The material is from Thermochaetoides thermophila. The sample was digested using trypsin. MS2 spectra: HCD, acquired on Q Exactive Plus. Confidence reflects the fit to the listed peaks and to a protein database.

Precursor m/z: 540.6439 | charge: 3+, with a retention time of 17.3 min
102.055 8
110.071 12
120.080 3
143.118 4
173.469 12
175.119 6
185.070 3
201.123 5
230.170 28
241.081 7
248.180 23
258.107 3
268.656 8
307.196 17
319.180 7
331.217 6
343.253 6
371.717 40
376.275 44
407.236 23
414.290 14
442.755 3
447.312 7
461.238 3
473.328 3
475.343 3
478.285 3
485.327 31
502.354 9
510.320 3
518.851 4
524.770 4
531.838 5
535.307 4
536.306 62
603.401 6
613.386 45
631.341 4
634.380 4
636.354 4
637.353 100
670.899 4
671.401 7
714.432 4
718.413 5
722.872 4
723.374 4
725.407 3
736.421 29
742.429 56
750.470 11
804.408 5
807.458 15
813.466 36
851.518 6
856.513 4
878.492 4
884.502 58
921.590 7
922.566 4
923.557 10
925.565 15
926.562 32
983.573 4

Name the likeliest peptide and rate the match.
[TMT6plex]-LAAQEAAVTC[Carbamidomethyl]K[TMT6plex]
Estimated probability: 99%

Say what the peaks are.
637.353  y3
536.306  y2
884.502  b7
742.429  b5
613.386  b4
376.275  y1
813.466  b6
485.327  b3
736.421  y4
230.170  whole tag
807.458  y5
414.290  b2
268.656  y2^2
102.055  imm. E
319.180  y3^2
343.253  b1
718.413  y4-18
201.123  internal VT
983.573  b8
714.432  a5
856.513  a7
878.492  y6
725.407  b5-17
258.107  internal QE

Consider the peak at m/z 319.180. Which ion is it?
The signal at m/z 319.180 corresponds to y3^2, namely the last 3 residues (TCK), charge 2+.

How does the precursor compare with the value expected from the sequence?
The computed m/z is 540.6446; the error is therefore -1.2 ppm.

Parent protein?
Bola-like protein (CTHT_0058430, G0SCU2, Chaetomium thermophilum), residues 100 to 110.